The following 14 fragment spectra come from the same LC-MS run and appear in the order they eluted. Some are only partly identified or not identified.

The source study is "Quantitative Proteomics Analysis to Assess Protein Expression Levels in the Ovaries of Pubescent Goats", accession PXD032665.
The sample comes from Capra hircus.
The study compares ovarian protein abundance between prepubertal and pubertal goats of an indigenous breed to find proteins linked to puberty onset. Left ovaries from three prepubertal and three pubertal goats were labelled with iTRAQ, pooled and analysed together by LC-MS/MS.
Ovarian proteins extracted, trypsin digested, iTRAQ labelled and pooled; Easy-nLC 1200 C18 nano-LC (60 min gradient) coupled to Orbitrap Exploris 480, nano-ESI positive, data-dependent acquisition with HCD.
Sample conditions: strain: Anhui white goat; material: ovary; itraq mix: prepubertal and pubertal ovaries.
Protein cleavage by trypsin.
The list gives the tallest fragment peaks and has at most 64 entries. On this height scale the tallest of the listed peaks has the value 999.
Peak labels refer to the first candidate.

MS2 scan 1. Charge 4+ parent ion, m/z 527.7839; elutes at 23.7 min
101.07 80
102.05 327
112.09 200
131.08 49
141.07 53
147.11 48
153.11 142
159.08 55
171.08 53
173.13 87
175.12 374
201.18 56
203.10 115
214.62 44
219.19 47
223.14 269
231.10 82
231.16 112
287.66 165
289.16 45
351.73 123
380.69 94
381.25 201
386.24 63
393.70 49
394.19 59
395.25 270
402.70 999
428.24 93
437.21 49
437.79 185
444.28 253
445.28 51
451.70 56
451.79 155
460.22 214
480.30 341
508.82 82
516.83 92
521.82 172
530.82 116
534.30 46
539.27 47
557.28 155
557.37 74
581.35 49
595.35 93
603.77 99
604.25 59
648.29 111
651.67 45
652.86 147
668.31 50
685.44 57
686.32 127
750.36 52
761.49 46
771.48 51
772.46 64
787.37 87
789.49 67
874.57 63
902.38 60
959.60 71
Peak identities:
175.12	y1+ +R
223.14	y3++ +NR
287.66	y4++ +E
402.70	y6++ +TE
460.22	y7++ +N[Deamidated]
603.77	y10++ +GTE
231.16	b1++ +[iTRAQ8plex]-R
351.73	b3++ +LQ
789.49	b4+ +S
395.25	b4++
451.79	b5++ +I
959.60	b6+ +G
480.30	b6++
530.82	b7++ +T
595.35	b8++ +E
652.86	b9++ +N[Deamidated]
428.24	y3-NH3+
214.62	y3-NH3++
557.28	y4-NH3+
686.32	y5-NH3+
787.37	y6-NH3+
393.70	y6-H2O++
394.19	y6-NH3++
902.38	y7-NH3+
451.70	y7-NH3++
557.37	b2-NH3+
685.44	b3-NH3+
771.48	b4-H2O+
772.46	b4-NH3+
386.24	b4-H2O++
521.82	b7-H2O++
761.49	a4+
131.08	internal GT-CO
141.07	internal GT-H2O
159.08	internal GT
203.10	internal TE-CO
231.10	internal TE
101.07	immonium Q
102.05	immonium E
112.09	immonium R-NH3
Top candidate: [iTRAQ8plex]-RLQSIGTEN[Deamidated]TEENRR - very likely

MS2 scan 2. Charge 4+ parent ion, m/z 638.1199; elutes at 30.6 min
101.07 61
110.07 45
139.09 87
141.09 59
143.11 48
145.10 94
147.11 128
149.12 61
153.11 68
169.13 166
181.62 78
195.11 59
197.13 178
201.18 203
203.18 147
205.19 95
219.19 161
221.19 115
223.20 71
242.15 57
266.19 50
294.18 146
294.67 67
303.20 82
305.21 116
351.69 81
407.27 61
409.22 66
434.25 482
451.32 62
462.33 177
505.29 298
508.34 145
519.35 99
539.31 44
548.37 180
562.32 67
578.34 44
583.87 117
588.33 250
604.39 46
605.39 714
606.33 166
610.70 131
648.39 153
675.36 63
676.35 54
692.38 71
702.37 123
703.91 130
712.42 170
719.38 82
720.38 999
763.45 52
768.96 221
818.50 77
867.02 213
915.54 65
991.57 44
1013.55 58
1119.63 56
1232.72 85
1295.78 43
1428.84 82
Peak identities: no assignments
Top candidate: not identified

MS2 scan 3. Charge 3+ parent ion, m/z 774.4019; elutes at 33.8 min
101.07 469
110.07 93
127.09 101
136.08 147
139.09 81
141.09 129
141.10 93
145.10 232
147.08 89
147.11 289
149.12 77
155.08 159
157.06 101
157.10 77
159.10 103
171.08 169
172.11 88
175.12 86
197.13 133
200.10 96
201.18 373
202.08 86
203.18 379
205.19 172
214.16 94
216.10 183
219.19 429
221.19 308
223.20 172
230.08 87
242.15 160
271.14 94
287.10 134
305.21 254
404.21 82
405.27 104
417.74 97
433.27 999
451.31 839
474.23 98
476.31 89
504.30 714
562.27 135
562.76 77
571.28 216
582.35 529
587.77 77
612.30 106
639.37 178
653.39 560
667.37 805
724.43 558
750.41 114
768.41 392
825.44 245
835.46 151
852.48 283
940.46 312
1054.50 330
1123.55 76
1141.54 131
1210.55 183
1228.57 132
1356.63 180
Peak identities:
451.31	y1+ +K[iTRAQ8plex]
582.35	y2+ +M
653.39	y3+ +A
724.43	y4+ +A
852.48	y5+ +Q
433.27	b1+ +[iTRAQ8plex]-Q
504.30	b2+ +A
667.37	b3+ +Y
768.41	b4+ +T
825.44	b5+ +G
940.46	b6+ +N[Deamidated]
1054.50	b7+ +N
1141.54	b8+ +S
1228.57	b9+ +S
1356.63	b10+ +Q
835.46	y5-NH3+
750.41	b4-H2O+
1123.55	b8-H2O+
1210.55	b9-H2O+
405.27	a1+
476.31	a2+
639.37	a3+
172.11	internal QA-CO
200.10	internal QA
202.08	internal NS
214.16	internal QI-CO
216.10	internal SQ
242.15	internal QI
101.07	immonium Q
136.08	immonium Y
Top candidate: [iTRAQ8plex]-QAYTGN[Deamidated]NSSQIQAAMK[iTRAQ8plex] - very likely; or [iTRAQ8plex]-QAYTGNN[Deamidated]SSQIQAAMK[iTRAQ8plex] - long shot

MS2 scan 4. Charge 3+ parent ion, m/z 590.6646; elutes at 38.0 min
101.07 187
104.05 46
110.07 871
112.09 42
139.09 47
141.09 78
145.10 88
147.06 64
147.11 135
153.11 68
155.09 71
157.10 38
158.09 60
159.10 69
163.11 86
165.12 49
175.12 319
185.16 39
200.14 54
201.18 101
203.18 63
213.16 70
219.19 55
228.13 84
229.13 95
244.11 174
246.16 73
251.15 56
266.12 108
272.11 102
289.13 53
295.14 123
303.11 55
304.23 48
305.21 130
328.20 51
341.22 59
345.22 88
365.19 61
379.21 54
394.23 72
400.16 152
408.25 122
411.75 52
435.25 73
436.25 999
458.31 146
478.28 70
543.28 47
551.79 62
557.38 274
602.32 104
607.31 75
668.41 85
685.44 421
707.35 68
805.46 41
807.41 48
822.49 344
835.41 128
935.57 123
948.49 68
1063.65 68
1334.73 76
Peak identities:
175.12	y1+ +R
246.16	y2+ +A
345.22	y3+ +V
458.31	y4+ +I
557.38	y5+ +V
685.44	y6+ +Q
822.49	y7+ +H
411.75	y7++
935.57	y8+ +L
1063.65	y9+ +Q
1334.73	y11+ +PC[Propionamide]
436.25	b1+ +[iTRAQ8plex]-M
707.35	b3+ +PC[Propionamide]
835.41	b4+ +Q
948.49	b5+ +L
543.28	b6++ +H
607.31	b7++ +Q
158.09	y1-NH3+
229.13	y2-NH3+
328.20	y3-NH3+
668.41	y6-NH3+
805.46	y7-NH3+
408.25	a1+
807.41	a4+
185.16	internal VI-CO
200.14	internal QV-CO
213.16	internal VI
228.13	internal QV
244.11	internal PC[Propionamide]-CO
251.15	internal LH
266.12	internal HQ
272.11	internal PC[Propionamide]
303.11	internal C[Propionamide]Q
341.22	internal QVI
365.19	internal HQV
379.21	internal QLH
400.16	internal PC[Propionamide]Q
478.28	internal LHQV
101.07	immonium Q
104.05	immonium M
110.07	immonium H
112.09	immonium R-NH3
Top candidate: [iTRAQ8plex]-MPC[Propionamide]QLHQVIVAR - likely

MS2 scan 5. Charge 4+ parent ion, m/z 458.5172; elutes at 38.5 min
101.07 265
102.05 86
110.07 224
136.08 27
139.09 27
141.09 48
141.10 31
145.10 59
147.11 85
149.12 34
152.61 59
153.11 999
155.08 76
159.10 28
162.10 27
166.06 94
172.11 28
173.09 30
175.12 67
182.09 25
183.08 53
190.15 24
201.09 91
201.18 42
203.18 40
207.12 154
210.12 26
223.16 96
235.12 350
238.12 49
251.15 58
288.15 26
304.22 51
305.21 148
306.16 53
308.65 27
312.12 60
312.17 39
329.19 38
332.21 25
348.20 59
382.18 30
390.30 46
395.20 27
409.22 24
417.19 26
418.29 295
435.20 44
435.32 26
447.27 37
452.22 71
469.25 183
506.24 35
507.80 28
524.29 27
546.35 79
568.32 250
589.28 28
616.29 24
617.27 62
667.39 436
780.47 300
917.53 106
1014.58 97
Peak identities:
175.12	y1+ +R
329.19	y3+ +PG
469.25	y5+ +GT[Dehydrated]
568.32	y6+ +V
667.39	y7+ +V
780.47	y8+ +I
917.53	y9+ +H
1014.58	y10+ +P
507.80	y10++
418.29	b1+ +[iTRAQ8plex]-L
312.17	y3-NH3+
395.20	y4-NH3+
452.22	y5-NH3+
390.30	a1+
238.12	internal GT[Dehydrated]P
306.16	internal APH
348.20	internal PHI
435.20	internal EAPH
447.27	internal PHIV
101.07	immonium Q
102.05	immonium E
110.07	immonium H
Top candidate: [iTRAQ8plex]-LQAEAPHIVVGT[Dehydrated]PGR - very likely

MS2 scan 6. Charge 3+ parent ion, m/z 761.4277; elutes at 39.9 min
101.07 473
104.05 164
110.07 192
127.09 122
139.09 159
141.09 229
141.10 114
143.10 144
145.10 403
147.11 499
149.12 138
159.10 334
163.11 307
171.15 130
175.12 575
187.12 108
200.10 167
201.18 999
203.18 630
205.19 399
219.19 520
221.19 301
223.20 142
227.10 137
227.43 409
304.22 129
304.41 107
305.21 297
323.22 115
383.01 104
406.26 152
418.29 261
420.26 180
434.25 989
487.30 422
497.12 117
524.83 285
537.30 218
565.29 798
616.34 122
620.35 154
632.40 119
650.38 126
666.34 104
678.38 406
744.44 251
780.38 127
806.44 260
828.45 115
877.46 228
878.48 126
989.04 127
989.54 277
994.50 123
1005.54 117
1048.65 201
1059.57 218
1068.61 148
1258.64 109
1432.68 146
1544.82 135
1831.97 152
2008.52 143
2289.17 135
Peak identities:
175.12	y1+ +R
487.30	y4+ +AQI
616.34	y5+ +E
1048.65	y6+ +K[iTRAQ8plex]
524.83	y6++
434.25	b1+ +[iTRAQ8plex]-E
565.29	b2+ +M
678.38	b3+ +L
806.44	b4+ +Q
877.46	b5+ +A
1005.54	b6+ +Q
989.04	b12-NH3++
406.26	a1+
537.30	a2+
650.38	a3+
101.07	immonium Q
104.05	immonium M
989.54	b12-NH3++ isotope
Top candidate: [iTRAQ8plex]-EMLQAQLDK[iTRAQ8plex]EAQIR as its M+1 isotope - near certain

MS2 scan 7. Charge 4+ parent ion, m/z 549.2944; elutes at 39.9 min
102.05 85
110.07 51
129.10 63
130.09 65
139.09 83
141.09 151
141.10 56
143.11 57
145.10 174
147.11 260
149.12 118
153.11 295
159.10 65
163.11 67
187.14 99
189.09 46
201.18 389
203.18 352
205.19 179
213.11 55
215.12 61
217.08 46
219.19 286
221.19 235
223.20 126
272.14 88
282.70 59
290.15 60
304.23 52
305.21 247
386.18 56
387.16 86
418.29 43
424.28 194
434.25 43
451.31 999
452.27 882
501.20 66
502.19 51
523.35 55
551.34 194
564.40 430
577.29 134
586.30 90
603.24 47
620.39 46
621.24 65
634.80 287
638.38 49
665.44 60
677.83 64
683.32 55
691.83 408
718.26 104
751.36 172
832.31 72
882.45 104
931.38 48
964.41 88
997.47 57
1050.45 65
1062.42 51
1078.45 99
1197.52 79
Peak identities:
451.31	y1+ +K[iTRAQ8plex]
564.40	y2+ +L
282.70	y2++
665.44	y3+ +T
452.27	b1+ +[iTRAQ8plex]-F
551.34	b2+ +V
638.38	b3+ +S
882.45	b5+ +ED
997.47	b6+ +D
577.29	b7++ +R
634.80	b8++ +N[Deamidated]
691.83	b9++ +N
683.32	b9-NH3++
424.28	a1+
523.35	a2+
189.09	internal SE-CO
217.08	internal SE
272.14	internal DR
386.18	internal RN[Deamidated]N
387.16	internal DDR
501.20	internal DRN[Deamidated]N
102.05	immonium E
305.21	tag ion
Top candidate: [iTRAQ8plex]-FVSEDDRN[Deamidated]NFTLK[iTRAQ8plex] - likely; or [iTRAQ8plex]-FVSEDDRNN[Deamidated]FTLK[iTRAQ8plex] - long shot

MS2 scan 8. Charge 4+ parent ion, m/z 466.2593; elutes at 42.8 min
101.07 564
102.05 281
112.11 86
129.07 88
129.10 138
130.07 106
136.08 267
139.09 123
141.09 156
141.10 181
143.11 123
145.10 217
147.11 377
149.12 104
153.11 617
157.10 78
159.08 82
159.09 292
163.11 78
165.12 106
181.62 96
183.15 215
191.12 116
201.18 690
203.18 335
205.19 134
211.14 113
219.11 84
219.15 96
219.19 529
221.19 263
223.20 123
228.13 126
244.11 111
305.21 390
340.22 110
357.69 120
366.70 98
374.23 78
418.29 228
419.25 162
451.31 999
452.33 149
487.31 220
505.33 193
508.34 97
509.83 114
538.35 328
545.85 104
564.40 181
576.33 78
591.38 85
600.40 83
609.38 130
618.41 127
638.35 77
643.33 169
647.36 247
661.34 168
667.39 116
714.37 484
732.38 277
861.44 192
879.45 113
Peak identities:
451.31	y1+ +K[iTRAQ8plex]
538.35	y2+ +S
609.38	y3+ +A
374.23	b1+ +[iTRAQ8plex]-S[Dehydrated]
661.34	b4+ +TGE
732.38	b5+ +A
879.45	b6+ +F
591.38	y3-H2O+
643.33	b4-H2O+
714.37	b5-H2O+
861.44	b6-H2O+
101.07	immonium Q
102.05	immonium E
305.21	tag ion
Top candidate: [iTRAQ8plex]-S[Dehydrated]TGEAFVQFASK[iTRAQ8plex] - toss-up; or [iTRAQ8plex]-ST[Dehydrated]GEAFVQFASK[iTRAQ8plex] - long shot; or [iTRAQ8plex]-STGE[Dehydrated]AFVQFASK[iTRAQ8plex] - long shot

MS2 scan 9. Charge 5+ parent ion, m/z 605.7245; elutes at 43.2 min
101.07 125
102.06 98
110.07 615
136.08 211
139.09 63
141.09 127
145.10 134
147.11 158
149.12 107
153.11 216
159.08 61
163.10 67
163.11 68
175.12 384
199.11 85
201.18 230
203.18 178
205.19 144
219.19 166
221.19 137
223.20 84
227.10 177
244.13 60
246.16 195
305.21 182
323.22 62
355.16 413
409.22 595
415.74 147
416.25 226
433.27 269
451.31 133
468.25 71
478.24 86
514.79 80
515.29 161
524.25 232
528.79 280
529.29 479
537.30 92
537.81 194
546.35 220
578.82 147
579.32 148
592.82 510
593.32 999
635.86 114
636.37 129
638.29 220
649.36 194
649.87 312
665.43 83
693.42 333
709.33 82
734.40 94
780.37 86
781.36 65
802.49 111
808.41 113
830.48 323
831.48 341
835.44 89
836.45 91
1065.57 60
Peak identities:
175.12	y1+ +R
246.16	y2+ +A
409.22	y3+ +Y
524.25	y4+ +N[Deamidated]
638.29	y5+ +N
709.33	y6+ +A
355.16	y6++
780.37	y7+ +A
433.27	b1+ +[iTRAQ8plex]-Q
546.35	b2+ +L
693.42	b3+ +F
830.48	b4+ +H
415.74	b4++
528.79	b6++ +PE
592.82	b7++ +Q
649.36	b8++ +L
665.43	a3+
802.49	a4+
159.08	internal TG
199.11	internal PE-CO
227.10	internal PE
468.25	internal PEQL
734.40	internal GK[iTRAQ8plex]ED
101.07	immonium Q
102.06	immonium E
110.07	immonium H
136.08	immonium Y
831.48	b4+ isotope
Top candidate: [iTRAQ8plex]-QLFHPEQLITGK[iTRAQ8plex]EDAANN[Deamidated]YAR - near certain

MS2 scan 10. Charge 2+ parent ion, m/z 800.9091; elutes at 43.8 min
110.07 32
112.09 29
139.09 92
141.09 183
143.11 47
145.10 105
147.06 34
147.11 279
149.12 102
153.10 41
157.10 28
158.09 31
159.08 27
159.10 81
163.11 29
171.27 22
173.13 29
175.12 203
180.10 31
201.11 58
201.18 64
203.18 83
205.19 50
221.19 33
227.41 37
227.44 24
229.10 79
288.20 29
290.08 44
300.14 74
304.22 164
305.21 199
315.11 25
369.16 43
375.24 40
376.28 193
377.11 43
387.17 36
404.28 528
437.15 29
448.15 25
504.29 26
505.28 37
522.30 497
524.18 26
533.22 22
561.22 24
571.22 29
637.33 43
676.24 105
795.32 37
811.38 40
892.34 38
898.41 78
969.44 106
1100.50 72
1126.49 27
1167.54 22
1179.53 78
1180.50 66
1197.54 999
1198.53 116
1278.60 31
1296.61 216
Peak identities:
175.12	y1+ +R
288.20	y2+ +I
375.24	y3+ +S
522.30	y4+ +F
637.33	y5+ +D
811.38	y6+ +C[Propionamide]
898.41	y7+ +S
969.44	y8+ +A
1100.50	y9+ +M
1197.54	y10+ +P
404.28	b1+ +[iTRAQ8plex]-V
158.09	y1-NH3+
504.29	y4-H2O+
505.28	y4-NH3+
1179.53	y10-H2O+
1180.50	y10-NH3+
376.28	a1+
159.08	internal AS
201.11	internal PM-CO
229.10	internal PM
290.08	internal C[Propionamide]D
300.14	internal PMA
377.11	internal SC[Propionamide]D
387.17	internal PMAS
437.15	internal C[Propionamide]DF
448.15	internal ASC[Propionamide]D
524.18	internal SC[Propionamide]DF
561.22	internal PMASC[Propionamide]
676.24	internal PMASC[Propionamide]D
112.09	immonium R-NH3
Top candidate: [iTRAQ8plex]-VPMASC[Propionamide]DFSIR - very likely

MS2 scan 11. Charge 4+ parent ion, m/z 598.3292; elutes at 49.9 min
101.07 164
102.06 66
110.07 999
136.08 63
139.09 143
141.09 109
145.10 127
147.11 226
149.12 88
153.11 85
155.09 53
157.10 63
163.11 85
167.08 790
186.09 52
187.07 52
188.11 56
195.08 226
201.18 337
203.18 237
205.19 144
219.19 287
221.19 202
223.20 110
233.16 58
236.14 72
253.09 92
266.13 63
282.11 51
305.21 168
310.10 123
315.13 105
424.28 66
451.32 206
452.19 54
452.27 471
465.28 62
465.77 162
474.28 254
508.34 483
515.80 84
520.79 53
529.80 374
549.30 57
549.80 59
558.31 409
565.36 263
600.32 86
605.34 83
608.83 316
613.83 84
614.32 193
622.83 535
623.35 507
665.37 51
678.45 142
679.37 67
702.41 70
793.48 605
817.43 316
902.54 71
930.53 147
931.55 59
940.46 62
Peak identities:
451.32	y1+ +K[iTRAQ8plex]
508.34	y2+ +G
605.34	y3+ +D[Dehydrated]
702.41	y4+ +P
452.27	b1+ +[iTRAQ8plex]-F
565.36	b2+ +L
678.45	b3+ +L
793.48	b4+ +D
930.53	b5+ +H
465.77	b5++
529.80	b6++ +Q
558.31	b7++ +G
622.83	b8++ +E
679.37	b9++ +L
520.79	b6-H2O++
549.30	b7-H2O++
549.80	b7-NH3++
613.83	b8-H2O++
614.32	b8-NH3++
424.28	a1+
902.54	a5+
167.08	internal PD[Dehydrated]-CO
186.09	internal QG
187.07	internal GE
195.08	internal PD[Dehydrated]
253.09	internal DH
266.13	internal HQ
282.11	internal SPD[Dehydrated]
315.13	internal QGE
452.19	internal HQGE
101.07	immonium Q
102.06	immonium E
110.07	immonium H
Top candidate: [iTRAQ8plex]-FLLDHQGELFPSPD[Dehydrated]GK[iTRAQ8plex] - likely; or [iTRAQ8plex]-FLLDHQGELFPS[Dehydrated]PDGK[iTRAQ8plex] - long shot

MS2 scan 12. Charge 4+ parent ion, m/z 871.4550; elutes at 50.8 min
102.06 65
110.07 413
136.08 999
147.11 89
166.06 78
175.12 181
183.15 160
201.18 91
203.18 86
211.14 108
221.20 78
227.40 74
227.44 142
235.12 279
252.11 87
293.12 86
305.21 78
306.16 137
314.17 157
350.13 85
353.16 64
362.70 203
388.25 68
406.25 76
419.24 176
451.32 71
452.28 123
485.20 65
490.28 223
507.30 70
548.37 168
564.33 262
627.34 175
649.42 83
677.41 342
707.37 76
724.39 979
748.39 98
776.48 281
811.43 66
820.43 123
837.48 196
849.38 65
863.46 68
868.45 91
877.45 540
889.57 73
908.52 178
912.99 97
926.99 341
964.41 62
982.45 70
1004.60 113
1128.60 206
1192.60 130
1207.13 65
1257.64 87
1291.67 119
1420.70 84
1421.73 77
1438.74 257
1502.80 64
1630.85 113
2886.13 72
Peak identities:
175.12	y1+ +R
306.16	y2+ +M
419.24	y3+ +I
490.28	y4+ +A
627.34	y5+ +H
314.17	y5++
724.39	y6+ +P
362.70	y6++
837.48	y7+ +L
908.52	y8+ +A
1128.60	y10+ +GY
1257.64	y11+ +E
1420.70	y12+ +Y
1630.85	y14+ +PI
406.25	b1+ +[iTRAQ8plex]-T
507.30	b2+ +T
564.33	b3+ +G
677.41	b4+ +I
776.48	b5+ +V
889.57	b6+ +L
1004.60	b7+ +D
1502.80	b13+
820.43	b14++ +H
877.45	b15++ +N
926.99	b16++ +V
707.37	y6-NH3+
811.43	b14-H2O++
868.45	b15-H2O++
649.42	a4+
183.15	internal PI-CO
211.14	internal PI
235.12	internal PH
252.11	internal HN
293.12	internal YE
350.13	internal YEG
102.06	immonium E
110.07	immonium H
136.08	immonium Y
Top candidate: [iTRAQ8plex]-TTGIVLDSGDGVT[Dehydrated]HNVPIYEGYALPHAIMR - toss-up; or [iTRAQ8plex]-TTGIVLDS[Dehydrated]GDGVTHNVPIYEGYALPHAIMR - long shot; or [iTRAQ8plex]-TTGIVLDSGD[Dehydrated]GVTHNVPIYEGYALPHAIMR - long shot

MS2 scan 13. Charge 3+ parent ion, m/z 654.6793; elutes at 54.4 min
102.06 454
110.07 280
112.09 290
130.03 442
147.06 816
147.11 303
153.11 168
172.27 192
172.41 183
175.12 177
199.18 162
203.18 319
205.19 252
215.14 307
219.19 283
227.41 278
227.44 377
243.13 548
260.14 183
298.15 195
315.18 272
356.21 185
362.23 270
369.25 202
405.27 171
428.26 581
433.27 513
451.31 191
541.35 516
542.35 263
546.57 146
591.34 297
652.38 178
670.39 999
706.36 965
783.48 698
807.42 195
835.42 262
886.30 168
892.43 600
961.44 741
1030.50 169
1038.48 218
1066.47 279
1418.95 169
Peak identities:
175.12	y1+ +R
315.18	y3+ +AS[Dehydrated]
428.26	y4+ +L
541.35	y5+ +I
670.39	y6+ +E
783.48	y7+ +I
362.23	b1+ +[iTRAQ8plex]-G
433.27	b2+ +A
591.34	b4+ +GT
706.36	b5+ +D
835.42	b6+ +E
1066.47	b8+ +AC[Carbamidomethyl]
298.15	y3-NH3+
652.38	y6-H2O+
405.27	a2+
807.42	a6+
1038.48	a8+
215.14	internal IE-CO
243.13	internal IE
102.06	immonium E
112.09	immonium R-NH3
Top candidate: [iTRAQ8plex]-GAGTDEAC[Carbamidomethyl]LIEILAS[Dehydrated]R - very likely

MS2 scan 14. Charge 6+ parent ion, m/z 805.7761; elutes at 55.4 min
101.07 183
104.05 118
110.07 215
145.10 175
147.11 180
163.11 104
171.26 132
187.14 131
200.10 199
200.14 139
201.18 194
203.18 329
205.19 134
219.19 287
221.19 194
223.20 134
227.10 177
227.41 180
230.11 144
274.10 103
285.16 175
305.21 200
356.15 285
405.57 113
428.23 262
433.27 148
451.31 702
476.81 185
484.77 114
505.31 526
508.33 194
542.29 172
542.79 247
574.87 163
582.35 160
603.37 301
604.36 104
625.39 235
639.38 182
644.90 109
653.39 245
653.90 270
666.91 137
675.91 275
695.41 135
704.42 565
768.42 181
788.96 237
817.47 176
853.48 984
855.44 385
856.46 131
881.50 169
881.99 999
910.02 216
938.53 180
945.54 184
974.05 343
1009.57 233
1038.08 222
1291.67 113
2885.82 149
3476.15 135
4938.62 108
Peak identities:
451.31	y1+ +K[iTRAQ8plex]
582.35	y2+ +M
653.39	y3+ +A
768.42	y4+ +D
855.44	y5+ +S
428.23	y5++
484.77	y6++ +I
433.27	b1+ +[iTRAQ8plex]-Q
476.81	b3++ +SK[iTRAQ8plex]
574.87	b5++ +PV
625.39	b6++ +T
675.91	b7++ +T
788.96	b9++ +PE
853.48	b10++ +E
910.02	b11++ +I
945.54	b12++ +A
1009.57	b13++ +Q
666.91	b7-H2O++
356.15	internal PEE
101.07	immonium Q
104.05	immonium M
305.21	tag ion
Top candidate: [iTRAQ8plex]-QSK[iTRAQ8plex]PVTTPEEIAQVATISANGD[Carbamidomethyl]K[iTRAQ8plex]EIGNIISDAMK[iTRAQ8plex] - long shot; or [iTRAQ8plex]-QSK[iTRAQ8plex]PVTTPEEIAQVATISANGDK[iTRAQ8plex]E[Carbamidomethyl]IGNIISDAMK[iTRAQ8plex] - long shot; or [iTRAQ8plex]-QSK[iTRAQ8plex]PVTTPE[Carbamidomethyl]EIAQVATISANGDK[iTRAQ8plex]EIGNIISDAMK[iTRAQ8plex] - long shot; or [iTRAQ8plex]-QSK[iTRAQ8plex]PVTTPEE[Carbamidomethyl]IAQVATISANGDK[iTRAQ8plex]EIGNIISDAMK[iTRAQ8plex] - long shot